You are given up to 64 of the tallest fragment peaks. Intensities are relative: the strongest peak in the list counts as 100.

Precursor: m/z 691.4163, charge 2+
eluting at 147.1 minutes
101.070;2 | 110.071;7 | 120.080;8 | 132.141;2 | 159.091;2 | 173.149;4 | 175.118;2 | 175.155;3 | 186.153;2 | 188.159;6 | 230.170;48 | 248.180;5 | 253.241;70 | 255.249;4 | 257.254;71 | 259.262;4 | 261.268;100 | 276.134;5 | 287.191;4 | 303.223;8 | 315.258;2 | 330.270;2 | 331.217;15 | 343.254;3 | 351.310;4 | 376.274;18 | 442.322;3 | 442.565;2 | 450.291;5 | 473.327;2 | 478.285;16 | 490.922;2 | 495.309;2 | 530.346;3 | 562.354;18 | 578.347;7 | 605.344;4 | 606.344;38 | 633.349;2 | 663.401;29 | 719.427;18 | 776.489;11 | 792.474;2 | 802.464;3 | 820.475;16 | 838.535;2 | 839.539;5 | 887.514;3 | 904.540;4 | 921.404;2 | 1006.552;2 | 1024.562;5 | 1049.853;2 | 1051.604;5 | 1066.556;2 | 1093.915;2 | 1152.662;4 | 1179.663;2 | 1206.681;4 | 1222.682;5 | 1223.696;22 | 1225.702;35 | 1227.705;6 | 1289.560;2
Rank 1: [TMT6plex]-TFQITWK[TMT6plex] 99%
Modified residues: a TMT 6/10/11-plex tag on the N-terminus and a TMT 6/10/11-plex tag on K7; Calculated monoisotopic mass: 1380.8171 Da; Precursor error: +0.7 ppm; Intensity explained: 40%; Backbone bonds with an ion: 6 of 6; Source protein: Glycosyl hydrolases family 38 C-terminal domain-containing protein (MGAL_10B077756, A0A8B6F998); Position in protein: 63-69; Order not fixed by the main ion series: none
Ions assigned:
Imm-Q: 101.07
Imm-F: 120.08
Imm-W: 159.09
whole tag: 230.17
a1: 303.22
b1: 331.22
y1: 376.27
a2: 450.29
b2: 478.29
y2: 562.35
a3: 578.35
b3: 606.34
y3: 663.40
b4: 719.43
y4: 776.49
a5: 792.47
b5-H2O: 802.46
b5: 820.48
y5-NH3: 887.51
y5: 904.54
b6: 1006.55
y6: 1051.60

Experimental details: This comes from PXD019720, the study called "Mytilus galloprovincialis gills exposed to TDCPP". The sample was sourced from Mytilus galloprovincialis. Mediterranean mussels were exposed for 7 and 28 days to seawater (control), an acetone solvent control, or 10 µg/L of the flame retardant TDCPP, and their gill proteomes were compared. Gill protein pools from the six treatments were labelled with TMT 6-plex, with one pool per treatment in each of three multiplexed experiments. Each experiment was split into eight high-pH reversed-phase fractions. Recorded for this sample: run type: fraction series; material: gills; mixed conditions: control, solvent control (acetone) and TDCPP 10 µg/L at 7 and 28 days; extract: high pH reversed-phase peptide fraction; fraction: fraction 8. The proteins underwent trypsin digestion. Instrument used: LTQ Orbitrap Elite.